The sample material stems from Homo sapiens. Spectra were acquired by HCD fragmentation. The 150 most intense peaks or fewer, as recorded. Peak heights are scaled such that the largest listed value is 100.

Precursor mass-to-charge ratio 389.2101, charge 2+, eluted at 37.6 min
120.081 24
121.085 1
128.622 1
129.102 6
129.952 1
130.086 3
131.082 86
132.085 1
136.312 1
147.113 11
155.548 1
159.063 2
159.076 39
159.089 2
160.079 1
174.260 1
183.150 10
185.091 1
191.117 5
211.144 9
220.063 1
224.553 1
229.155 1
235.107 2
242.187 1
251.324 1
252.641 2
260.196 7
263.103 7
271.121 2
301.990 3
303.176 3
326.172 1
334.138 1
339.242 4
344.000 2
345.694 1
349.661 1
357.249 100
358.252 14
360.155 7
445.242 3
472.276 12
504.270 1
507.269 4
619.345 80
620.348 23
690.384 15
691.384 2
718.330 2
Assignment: SAFDPLK, probability 0.99
PTMs: none
Calculated mass: 776.4069 Da
Error: -1.6 ppm
Matched intensity: 91%
Cleavages seen: 6 of 6
Protein match: Protein TFG (TFG, Q92734)
Position in protein: 166-172
Organism: Homo sapiens
Observed mass: 776.406 Da
Residues whose order the peaks leave open: none
Interpreted peaks:
- 120.08: immonium F
- 121.09: immonium F M+1
- 129.10: y1-H2O
- 130.09: y1-NH3
- 131.08: a2
- 132.09: a2 M+1
- 147.11: y1
- 159.08: b2
- 160.08: b2 M+1
- 183.15: internal PL-CO
- 211.14: internal PL
- 235.11: internal FD-CO
- 242.19: y2-H2O
- 260.20: y2
- 263.10: internal FD
- 326.17: internal DPL
- 334.14: internal AFD
- 345.69: y6^2
- 357.25: y3
- 358.25: y3 M+1
- 360.16: internal FDP
- 472.28: y4
- 619.35: y5
- 620.35: y5 M+1
- 690.38: y6
- 691.38: y6 M+1